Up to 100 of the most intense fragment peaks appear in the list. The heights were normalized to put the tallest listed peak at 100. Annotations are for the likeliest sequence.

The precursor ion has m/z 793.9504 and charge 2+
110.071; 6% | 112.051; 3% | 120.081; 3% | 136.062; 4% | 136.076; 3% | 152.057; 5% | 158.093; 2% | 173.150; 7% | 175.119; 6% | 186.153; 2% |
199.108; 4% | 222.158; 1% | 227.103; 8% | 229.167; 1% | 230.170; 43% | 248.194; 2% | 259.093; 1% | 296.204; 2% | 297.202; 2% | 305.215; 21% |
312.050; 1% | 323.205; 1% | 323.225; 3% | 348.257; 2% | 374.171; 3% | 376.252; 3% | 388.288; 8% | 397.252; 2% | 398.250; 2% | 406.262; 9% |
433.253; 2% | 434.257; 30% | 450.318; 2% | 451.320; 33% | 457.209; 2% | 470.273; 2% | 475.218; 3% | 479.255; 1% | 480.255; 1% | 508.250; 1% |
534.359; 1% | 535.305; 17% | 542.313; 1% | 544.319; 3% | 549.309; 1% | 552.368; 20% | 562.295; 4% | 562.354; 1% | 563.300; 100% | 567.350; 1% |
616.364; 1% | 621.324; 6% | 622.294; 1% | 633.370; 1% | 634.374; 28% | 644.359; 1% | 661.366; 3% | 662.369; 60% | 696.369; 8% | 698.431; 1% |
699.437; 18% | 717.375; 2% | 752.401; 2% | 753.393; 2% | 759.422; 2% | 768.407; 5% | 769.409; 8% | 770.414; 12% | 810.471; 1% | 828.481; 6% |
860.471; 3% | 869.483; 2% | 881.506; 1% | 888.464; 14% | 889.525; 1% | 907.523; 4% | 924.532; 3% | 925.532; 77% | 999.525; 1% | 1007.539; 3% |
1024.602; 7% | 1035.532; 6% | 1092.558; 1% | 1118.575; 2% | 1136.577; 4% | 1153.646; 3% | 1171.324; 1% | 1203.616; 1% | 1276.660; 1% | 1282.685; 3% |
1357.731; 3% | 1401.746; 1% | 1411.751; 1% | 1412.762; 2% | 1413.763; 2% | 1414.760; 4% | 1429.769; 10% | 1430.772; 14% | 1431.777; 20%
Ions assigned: 451.320 is y1 +K(tmtpro) | 552.368 is y2 +T | 699.437 is y3 +F | 828.481 is y4 +E | 925.532 is y5 +P | 1024.602 is y6 +V | 1153.646 is y7 +E | 434.257 is b1 +(tmtpro)-E | 563.300 is b2 +E | 662.369 is b3 +V | 759.422 is b4 +P | 888.464 is b5 +E | 1035.532 is b6 +F | 1136.577 is b7 +T | 534.359 is y2-H2O | 810.471 is y4-H2O | 907.523 is y5-H2O | 644.359 is b3-H2O | 1118.575 is b7-H2O | 406.262 is a1 | 535.305 is a2 | 634.374 is a3 | 860.471 is a5 | 1007.539 is a6 | 199.108 is internal PE-CO | 227.103 is internal PE | 374.171 is internal PEF | 475.218 is internal PEFT | 120.081 is Imm-F | 305.215 is cleaved tag
Proposed sequence: (tmtpro)-EEVPEFTK(tmtpro) (almost certain, 99%)
Calculated mass: 1585.8849 Da
Backbone bonds with an ion: 7 of 7
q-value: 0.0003
Protein: NADPH--cytochrome P450 reductase (POR, P16435)
Taxon: Homo sapiens
Order taken from the database: none

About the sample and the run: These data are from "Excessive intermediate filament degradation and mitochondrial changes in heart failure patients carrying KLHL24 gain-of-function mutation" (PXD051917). Sampled organism(s): Homo sapiens. Digestion of the proteins employed trypsin. MS2 spectra: HCD, acquired on Orbitrap Exploris 480.